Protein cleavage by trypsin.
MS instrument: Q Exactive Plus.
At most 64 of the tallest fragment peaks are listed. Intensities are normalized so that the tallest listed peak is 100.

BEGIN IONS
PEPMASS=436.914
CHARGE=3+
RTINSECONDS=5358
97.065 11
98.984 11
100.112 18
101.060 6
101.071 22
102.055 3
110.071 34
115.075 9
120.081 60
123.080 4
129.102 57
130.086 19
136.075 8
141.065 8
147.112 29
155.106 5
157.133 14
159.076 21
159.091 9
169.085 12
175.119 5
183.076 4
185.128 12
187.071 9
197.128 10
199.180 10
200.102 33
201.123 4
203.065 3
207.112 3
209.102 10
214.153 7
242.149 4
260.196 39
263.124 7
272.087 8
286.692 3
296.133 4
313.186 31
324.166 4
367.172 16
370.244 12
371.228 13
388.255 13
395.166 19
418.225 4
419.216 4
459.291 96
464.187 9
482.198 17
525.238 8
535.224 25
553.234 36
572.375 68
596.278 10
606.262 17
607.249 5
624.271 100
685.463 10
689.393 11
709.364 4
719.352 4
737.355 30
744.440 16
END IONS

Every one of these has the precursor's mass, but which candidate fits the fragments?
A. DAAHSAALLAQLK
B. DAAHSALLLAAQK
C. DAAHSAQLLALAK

Choose A, DAAHSAALLAQLK. b and y ion matches: 13 for A, 5 for B and 5 for C.

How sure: near certain
What each peak is: 101.071 immonium Q, 110.071 immonium H, 129.102 y_1-H2O, 130.086 y_1-NH3, 147.112 y_1, 157.133 int(AL-CO), 159.076 a_2, 185.128 int(AL), 187.071 b_2, 200.102 int(AQ), 209.102 int(AH), 214.153 int(QL-CO), 242.149 int(QL), 260.196 y_2, 286.692 y_5^2, 296.133 int(AHS), 313.186 int(LAQ), 367.172 a_4, 370.244 y_3-H2O, 371.228 y_3-NH3, 388.255 y_3, 395.166 b_4, 459.291 y_4, 464.187 b_5-H2O, 482.198 b_5, 525.238 a_6, 535.224 b_6-H2O, 553.234 b_6, 572.375 y_5, 596.278 a_7, 606.262 b_7-H2O, 624.271 b_7, 685.463 y_6, 709.364 a_8, 719.352 b_8-H2O, 737.355 b_8